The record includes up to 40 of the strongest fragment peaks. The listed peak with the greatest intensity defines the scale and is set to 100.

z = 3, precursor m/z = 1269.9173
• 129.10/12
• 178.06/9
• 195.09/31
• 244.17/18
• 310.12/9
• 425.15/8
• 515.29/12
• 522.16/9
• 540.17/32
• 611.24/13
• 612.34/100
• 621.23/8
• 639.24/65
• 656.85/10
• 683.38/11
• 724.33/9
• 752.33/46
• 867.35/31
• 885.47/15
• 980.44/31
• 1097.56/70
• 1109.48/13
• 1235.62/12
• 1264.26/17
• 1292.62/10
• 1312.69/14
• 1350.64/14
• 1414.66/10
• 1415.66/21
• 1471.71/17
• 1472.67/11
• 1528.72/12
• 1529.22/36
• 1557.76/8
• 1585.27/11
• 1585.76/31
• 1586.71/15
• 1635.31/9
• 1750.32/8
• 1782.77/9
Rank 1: GHDDDVIDIEDDLDDVIEEVEDSKPDTTAPPSSPK [0.99]
Elemental formula: C159H247N39O69; Theoretical neutral mass: 3806.7018 Da; Precursor mass error: +7.4 ppm; Matched intensity: 84%; Protein: Calnexin (CANX, P27824); Position in protein: 23-57; Organism: Homo sapiens; Neutral mass: 3806.730 Da
Ion assignments:
* 129.10 = y1-H2O
* 195.09 = b2
* 244.17 = y2
* 310.12 = b3
* 425.15 = b4
* 515.29 = y5
* 522.16 = b5-H2O
* 540.17 = b5
* 611.24 = a6
* 612.34 = y6
* 621.23 = b6-H2O
* 639.24 = b6
* 656.85 = y13(2+)
* 683.38 = y7
* 724.33 = a7
* 752.33 = b7
* 867.35 = b8
* 885.47 = y9
* 980.44 = b9
* 1097.56 = y11
* 1109.48 = b10
* 1264.26 = prec-NH3(3+)
* 1292.62 = y24(2+)
* 1312.69 = y13
* 1414.66 = y26(2+)
* 1528.72 = y28(2+)
* 1529.22 = y28(2+) 13C
* 1585.27 = y29(2+)
* 1585.76 = y29(2+) 13C

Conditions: The sample derives from Homo sapiens. The method of fragmentation was HCD.